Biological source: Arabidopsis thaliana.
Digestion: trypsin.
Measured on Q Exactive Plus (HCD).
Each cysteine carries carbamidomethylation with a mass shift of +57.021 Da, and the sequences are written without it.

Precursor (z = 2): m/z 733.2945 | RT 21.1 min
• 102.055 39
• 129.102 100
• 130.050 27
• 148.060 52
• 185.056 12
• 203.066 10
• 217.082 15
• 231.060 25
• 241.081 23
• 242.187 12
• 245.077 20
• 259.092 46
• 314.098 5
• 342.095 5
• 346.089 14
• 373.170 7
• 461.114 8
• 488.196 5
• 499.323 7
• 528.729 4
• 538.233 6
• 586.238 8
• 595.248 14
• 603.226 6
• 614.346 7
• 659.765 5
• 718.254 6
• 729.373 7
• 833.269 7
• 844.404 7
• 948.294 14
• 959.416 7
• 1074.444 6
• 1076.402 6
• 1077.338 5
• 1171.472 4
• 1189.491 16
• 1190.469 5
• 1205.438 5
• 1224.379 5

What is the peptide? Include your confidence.
LKKEDDDDDDEE (confidence 99%)

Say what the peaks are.
102.055 = imm(E), 130.050 = y1-H2O, 148.060 = y1, 203.066 = int(DD-CO), 217.082 = int(ED-CO), 231.060 = int(DD), 242.187 = b2, 245.077 = int(ED), 259.092 = y2-H2O, 346.089 = int(DDD), 373.170 = int(KED), 461.114 = int(DDDD), 488.196 = int(KEDD), 499.323 = b4, 528.729 = b9-H2O 2+, 586.238 = b10-H2O 2+, 595.248 = b10 2+, 614.346 = b5, 659.765 = b11 2+, 729.373 = b6, 844.404 = b7, 959.416 = b8, 1074.444 = b9, 1171.472 = b10-H2O, 1189.491 = b10, 1224.379 = y10

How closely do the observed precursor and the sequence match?
Theoretical m/z = 733.2943, thus error = +0.3 ppm.

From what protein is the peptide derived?
Water stress and hypersensitive response domain-containing protein (AXX17_At2g41600, A0A178VUS5), residues 314 to 325.

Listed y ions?
y1 and y10.